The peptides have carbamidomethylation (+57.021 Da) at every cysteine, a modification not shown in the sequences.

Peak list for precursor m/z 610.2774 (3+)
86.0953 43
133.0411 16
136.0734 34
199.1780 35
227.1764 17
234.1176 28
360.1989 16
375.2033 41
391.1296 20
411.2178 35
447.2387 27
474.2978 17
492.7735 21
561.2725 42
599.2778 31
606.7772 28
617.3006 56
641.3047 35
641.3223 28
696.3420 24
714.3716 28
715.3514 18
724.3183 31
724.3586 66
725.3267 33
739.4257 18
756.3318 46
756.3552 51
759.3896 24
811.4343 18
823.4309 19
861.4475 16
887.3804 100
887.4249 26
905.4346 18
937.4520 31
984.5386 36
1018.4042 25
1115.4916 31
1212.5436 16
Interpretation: LLTECPPMMDTEYTK [0.99]
Modifications: only the fixed ones
Precursor error: +0.6 ppm
Bond coverage: 8 of 14
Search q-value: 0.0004
Protein match: Exportin-2 (CSE1L, P55060)
Protein's organism: Homo sapiens
Measured neutral mass: 1827.810 Da
Stretches of unproven order: T3-C5, T11-E12, Y13-K15
Matched peaks: 86.0953 immonium L/I, 136.0734 immonium Y, 199.1780 a2, 227.1764 b2, 391.1296 internal TEC, 411.2178 y3, 599.2778 b5-H2O, 606.7772 y10^2, 617.3006 b5, 641.3223 y5, 696.3420 b6-H2O, 756.3318 y6, 887.3804 y7, 1018.4042 y8, 1115.4916 y9, 1212.5436 y10

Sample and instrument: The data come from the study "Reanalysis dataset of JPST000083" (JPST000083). The sample is from Homo sapiens. Recorded for this sample: strain: 414C2 induced pluripotent stem cell line; material: cells. Proteins were proteolysed with trypsin. What were the spectra measured on? TripleTOF 5600.